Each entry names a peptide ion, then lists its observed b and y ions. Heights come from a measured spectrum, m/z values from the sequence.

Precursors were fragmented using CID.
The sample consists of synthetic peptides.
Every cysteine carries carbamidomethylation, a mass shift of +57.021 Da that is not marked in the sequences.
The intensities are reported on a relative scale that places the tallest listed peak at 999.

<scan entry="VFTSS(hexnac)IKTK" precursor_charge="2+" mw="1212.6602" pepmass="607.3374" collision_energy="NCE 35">
<x>247.144 248.160 348.192 376.255 390.229 435.224 484.269 489.340 534.285 557.803 779.451 866.483 966.514 967.531 1067.562 1114.599</x>
<rel>310 140 140 50 10 20 529 90 40 180 170 280 70 999 90 10</rel>
<label>"b2" "y2" "b3" "y3" "y5^2+" "b4" "y7^2+" "y4" "b8^2+" "y8^2+" "y5" "y6" "b7" "y7" "b8" "y8"</label>
</scan>

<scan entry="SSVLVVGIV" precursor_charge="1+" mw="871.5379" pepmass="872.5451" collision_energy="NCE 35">
<x>387.224 486.329 585.361 599.413 642.382 698.481 755.466</x>
<rel>30 130 190 20 210 10 999</rel>
<label>"b4" "y5" "b6" "y6" "b7" "y7" "b8"</label>
</scan>

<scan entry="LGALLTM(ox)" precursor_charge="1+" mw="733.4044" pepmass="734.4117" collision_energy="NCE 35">
<x>242.150 267.101 355.234 380.185 468.318 493.269 564.306 569.366 621.328</x>
<rel>224 492 611 522 999 268 164 611 149</rel>
<label>"b3" "y2" "b4" "y3" "b5" "y4" "y5" "b6" "y6"</label>
</scan>

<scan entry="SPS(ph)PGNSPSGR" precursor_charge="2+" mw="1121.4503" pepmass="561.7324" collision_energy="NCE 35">
<x>175.119 185.092 232.140 309.154 319.172 337.664 352.090 386.191 416.225 449.143 469.690 503.257 506.165 518.216 617.300 620.208 674.322 707.240 771.374 804.292 891.324 938.373</x>
<rel>20 280 30 60 50 40 140 340 509 50 180 709 50 190 639 220 60 70 999 20 10 80</rel>
<label>"y1" "b2" "y2" "y6^2+" "y3" "y7^2+" "b3" "y8^2+" "y4" "b4" "y9^2+" "y5" "b5" "y10^2+" "y6" "b6" "y7" "b7" "y8" "b8" "b9" "y9"</label>
</scan>